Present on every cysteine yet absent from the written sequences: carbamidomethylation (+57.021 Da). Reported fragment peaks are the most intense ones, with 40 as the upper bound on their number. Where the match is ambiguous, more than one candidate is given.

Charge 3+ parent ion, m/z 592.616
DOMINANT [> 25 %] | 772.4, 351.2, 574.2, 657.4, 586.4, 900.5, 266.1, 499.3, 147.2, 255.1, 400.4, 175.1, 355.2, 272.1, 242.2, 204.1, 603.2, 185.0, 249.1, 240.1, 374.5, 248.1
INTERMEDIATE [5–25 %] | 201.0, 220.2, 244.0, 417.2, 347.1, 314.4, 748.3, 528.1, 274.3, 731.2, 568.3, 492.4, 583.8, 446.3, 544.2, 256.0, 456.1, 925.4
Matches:
#1 QHPAADQQQDASVQPR: high, 99%
Mods: none
Elemental formula: C72H114N26O27
Share of listed intensity explained: 45%
Cleavages seen: 10 of 15
Protein: Homeobox domain-containing protein (AB1Y20_021019, A0AB34JJ69)
Location: 207-222
Species: Prymnesium parvum
Neutral mass: 1774.826 Da
Residues the ladder does not order: Q1-H2, P3-Q7
Matched peaks: y1 (175.1), b2-H2O (248.1), b2-NH3 (249.1), b2 (266.1), y2 (272.1), y3 (400.4), b4-NH3 (417.2), y4 (499.3), y5-H2O (568.3), y5 (586.4), y6 (657.4), b7-NH3 (731.2), b7 (748.3), y7 (772.4), y8 (900.5)

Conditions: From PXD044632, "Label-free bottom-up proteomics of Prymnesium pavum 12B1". Taxon: Prymnesium parvum. The sample: strain: 12B1; material: lyophilized cell pellet; extract: tryptic peptides (urea/SDS lysate). The proteins underwent trypsin digestion. Fragmentation was carried out by HCD, with Orbitrap Fusion as the instrument. MS2 resolution: low (0.5 m/z tolerance).